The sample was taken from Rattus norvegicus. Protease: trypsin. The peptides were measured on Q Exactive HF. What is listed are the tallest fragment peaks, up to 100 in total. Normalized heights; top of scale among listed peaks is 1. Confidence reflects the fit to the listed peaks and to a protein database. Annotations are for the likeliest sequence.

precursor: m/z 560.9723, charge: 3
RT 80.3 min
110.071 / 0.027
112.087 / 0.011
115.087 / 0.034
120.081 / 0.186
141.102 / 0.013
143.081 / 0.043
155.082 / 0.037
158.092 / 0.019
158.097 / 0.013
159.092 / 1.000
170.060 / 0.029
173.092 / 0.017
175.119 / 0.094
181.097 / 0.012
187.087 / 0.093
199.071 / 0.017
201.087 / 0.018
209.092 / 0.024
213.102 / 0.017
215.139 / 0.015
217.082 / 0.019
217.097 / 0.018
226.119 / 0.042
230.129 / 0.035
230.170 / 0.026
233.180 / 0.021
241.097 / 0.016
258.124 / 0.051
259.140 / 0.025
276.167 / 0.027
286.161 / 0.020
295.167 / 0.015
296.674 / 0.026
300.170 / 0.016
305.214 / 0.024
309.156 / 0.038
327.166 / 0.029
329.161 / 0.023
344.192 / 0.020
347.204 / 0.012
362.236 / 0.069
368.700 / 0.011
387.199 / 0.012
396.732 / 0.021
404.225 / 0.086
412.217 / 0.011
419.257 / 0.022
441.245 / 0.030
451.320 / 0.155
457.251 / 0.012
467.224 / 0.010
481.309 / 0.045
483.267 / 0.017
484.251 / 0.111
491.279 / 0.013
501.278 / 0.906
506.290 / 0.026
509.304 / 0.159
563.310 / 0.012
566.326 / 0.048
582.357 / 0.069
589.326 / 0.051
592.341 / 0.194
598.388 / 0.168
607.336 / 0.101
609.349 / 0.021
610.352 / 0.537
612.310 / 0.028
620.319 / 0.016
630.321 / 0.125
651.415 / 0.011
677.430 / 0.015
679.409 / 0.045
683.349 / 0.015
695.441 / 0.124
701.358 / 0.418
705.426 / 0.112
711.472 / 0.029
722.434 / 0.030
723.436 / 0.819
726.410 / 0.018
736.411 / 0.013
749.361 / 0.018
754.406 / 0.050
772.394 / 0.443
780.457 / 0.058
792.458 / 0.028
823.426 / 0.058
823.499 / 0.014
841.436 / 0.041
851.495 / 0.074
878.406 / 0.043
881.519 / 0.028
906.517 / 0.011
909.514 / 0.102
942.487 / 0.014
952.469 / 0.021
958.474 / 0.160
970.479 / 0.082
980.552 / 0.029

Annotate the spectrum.
y1 +R (175.12), y2 +T (276.17), y3 +A (347.20), y4 +G (404.23), y5 +P (501.28), y6 +E (630.32), y7 +A (701.36), y8 +A (772.39), y9 +W (958.47), b1 +(+304.21)-G (362.24), b2 +F (509.30), b3 +T (610.35), b4 +L (723.44), b5 +W (909.51), b6 +A (980.55), y1-NH3 (158.09), y2-NH3 (259.14), y4-NH3 (387.20), y5-H2O (483.27), y5-NH3 (484.25), y6-H2O (612.31), y7-H2O (683.35), b3-H2O (592.34), b4-H2O (705.43), a2 (481.31), a3 (582.36), a4 (695.44), a5 (881.52), int AA-CO (115.09), int AA (143.08), int PG (155.08), int AT (173.09), int AE (201.09), int TL (215.14), int PGA (226.12), int WA-CO (230.13), int WA (258.12), int LW (300.17), int PGAT (327.17), int WAA (329.16), Imm-R-NH3 (112.09), Imm-F (120.08), Imm-W (159.09), cleaved tag (305.21)

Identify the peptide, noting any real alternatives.
(+304.21)-GFTLWAAEPGATR (99%)
Likely co-fragmented peptide: (+304.21)-NSTFSELFK(+304.21)/3 at m/z 560.99, with y1 (451.32), b2 (506.29), y2 (598.39), b3 (607.34), y3 (711.47), b4 (754.41), b5 (841.44), b6 (970.48)